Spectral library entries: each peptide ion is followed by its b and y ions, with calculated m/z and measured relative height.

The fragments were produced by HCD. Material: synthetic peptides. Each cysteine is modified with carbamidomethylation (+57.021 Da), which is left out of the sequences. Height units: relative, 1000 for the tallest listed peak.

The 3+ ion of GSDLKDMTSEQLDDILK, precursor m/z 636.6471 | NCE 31
145.06, 200 (b2)
147.11, 410 (y1)
260.09, 230 (b3)
260.20, 440 (y2)
358.71, 40 (y6^2)
373.17, 160 (b4)
373.28, 200 (y3)
374.17, 40 (b7^2)
422.74, 60 (y7^2)
424.69, 50 (b8^2)
468.21, 30 (b9^2)
487.26, 10 (y8^2)
488.31, 250 (y4)
530.78, 10 (y9^2)
532.73, 30 (b10^2)
596.76, 30 (b11^2)
603.33, 900 (y5)
616.29, 190 (b6)
653.30, 20 (b12^2)
704.34, 40 (y12^2)
716.42, 1000 (y6)
747.33, 260 (b7)
768.38, 80 (y13^2)
824.93, 40 (y14^2)
844.48, 530 (y7)
848.38, 230 (b8)
882.44, 50 (y15^2)
935.41, 150 (b9)
973.52, 170 (y8)
1060.55, 140 (y9)
1064.46, 110 (b10)
1161.60, 30 (y10)
1192.52, 60 (b11)
1407.67, 20 (y12)

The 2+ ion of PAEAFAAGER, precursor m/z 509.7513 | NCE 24
169.10, 920 (b2)
175.12, 70 (y1)
298.14, 700 (b3)
304.16, 20 (y2)
325.67, 10 (y6^2)
361.18, 240 (y3)
369.18, 590 (b4)
425.71, 20 (y8^2)
432.22, 350 (y4)
461.22, 20 (y9^2)
503.26, 730 (y5)
516.25, 250 (b5)
587.28, 130 (b6)
650.33, 770 (y6)
658.32, 60 (b7)
721.36, 630 (y7)
844.38, 20 (b9)
850.41, 1000 (y8)
921.44, 520 (y9)

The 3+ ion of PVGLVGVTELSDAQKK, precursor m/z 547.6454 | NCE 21
147.11, 10 (y1)
197.13, 200 (b2)
237.66, 20 (y4^2)
254.15, 20 (b3)
367.23, 50 (b4)
395.23, 40 (y7^2)
459.75, 10 (y8^2)
466.30, 30 (b5)
474.30, 20 (y4)
510.27, 50 (y9^2)
523.32, 30 (b6)
588.32, 70 (y11^2)
589.33, 30 (y5)
622.39, 40 (b7)
637.85, 140 (y12^2)
676.36, 80 (y6)
694.39, 40 (y13^2)
722.90, 1000 (y14^2)
772.44, 190 (y15^2)
789.45, 40 (y7)
852.48, 40 (b9)
918.49, 20 (y8)
1019.54, 20 (y9)

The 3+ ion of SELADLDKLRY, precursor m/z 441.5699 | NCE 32
182.08, 51 (y1)
217.08, 641 (b2)
290.18, 51 (y4^2)
330.17, 38 (b3)
338.18, 141 (y2)
347.70, 77 (y5^2)
404.24, 385 (y6^2)
451.27, 321 (y3)
461.75, 564 (y7^2)
497.27, 1000 (y8^2)
553.81, 782 (y9^2)
579.36, 539 (y4)
618.34, 64 (y10^2)
694.39, 756 (y5)
807.47, 359 (y6)
922.50, 577 (y7)
993.54, 346 (y8)

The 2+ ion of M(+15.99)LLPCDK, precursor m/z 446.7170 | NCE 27
147.11, 50 (y1)
260.12, 20 (y4^2)
261.13, 270 (b2)
262.14, 40 (y2)
316.66, 20 (y5^2)
374.21, 310 (b3)
422.17, 80 (y3)
519.22, 1000 (y4)
632.31, 430 (y5)
745.39, 80 (y6)

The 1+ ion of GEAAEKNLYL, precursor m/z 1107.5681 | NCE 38
187.07, 520 (b2)
258.11, 1000 (b3)
329.15, 280 (b4)
458.19, 150 (b5)
586.28, 50 (b6)
700.33, 260 (b7)
813.41, 60 (b8)

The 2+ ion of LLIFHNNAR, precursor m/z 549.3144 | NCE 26
175.12, 40 (y1)
227.18, 700 (b2)
246.16, 10 (y2)
306.15, 210 (y5^2)
340.26, 220 (b3)
360.20, 40 (y3)
379.69, 420 (y6^2)
436.23, 1000 (y7^2)
474.24, 270 (y4)
487.33, 30 (b4)
492.77, 380 (y8^2)
611.30, 550 (y5)
624.39, 50 (b5)
758.37, 840 (y6)
871.45, 490 (y7)
923.51, 20 (b8)
984.54, 30 (y8)